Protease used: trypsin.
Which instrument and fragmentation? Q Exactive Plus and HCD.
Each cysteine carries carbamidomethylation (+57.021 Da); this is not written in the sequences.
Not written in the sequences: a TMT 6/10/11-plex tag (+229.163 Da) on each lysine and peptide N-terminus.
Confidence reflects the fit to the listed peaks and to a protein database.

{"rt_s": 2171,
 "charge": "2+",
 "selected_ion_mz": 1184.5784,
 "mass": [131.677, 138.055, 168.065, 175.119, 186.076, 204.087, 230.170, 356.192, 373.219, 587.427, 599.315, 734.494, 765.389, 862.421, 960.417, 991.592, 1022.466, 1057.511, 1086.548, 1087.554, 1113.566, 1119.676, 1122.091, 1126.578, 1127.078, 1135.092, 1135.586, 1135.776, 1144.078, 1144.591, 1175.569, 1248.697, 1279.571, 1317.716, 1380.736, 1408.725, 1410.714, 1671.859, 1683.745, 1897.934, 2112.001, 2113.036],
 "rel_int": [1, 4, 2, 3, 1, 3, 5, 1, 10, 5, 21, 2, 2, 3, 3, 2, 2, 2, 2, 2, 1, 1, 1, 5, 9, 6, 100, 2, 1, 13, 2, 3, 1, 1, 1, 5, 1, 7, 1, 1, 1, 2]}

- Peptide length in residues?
  Length: 15 residues.

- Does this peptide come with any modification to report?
  Yes, modified as follows: phosphorylation on S10.

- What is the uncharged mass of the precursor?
  2367.142 Da; that is (m/z − 1.00728) times 2.

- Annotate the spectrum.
  y1 175.119; intact tag 230.170; y3-NH3 356.192; y3 373.219; b1 587.427; y5 599.315; b2 734.494; y7-H3PO4 765.389; y8 960.417; b4 991.592; y9-H3PO4 1022.466; precursor-H3PO4++ 1135.586; precursor-H2O++ 1175.569; b6 1248.697; y11-H3PO4 1279.571; a7 1380.736; b7 1408.725; b10-H3PO4 1671.859; y14-H3PO4 1683.745; b12-H3PO4 1897.934

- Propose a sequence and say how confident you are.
  KFQEQECPPS(ph)PEPTR (near certain)

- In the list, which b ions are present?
  b1, b2, b4, b6 and b7.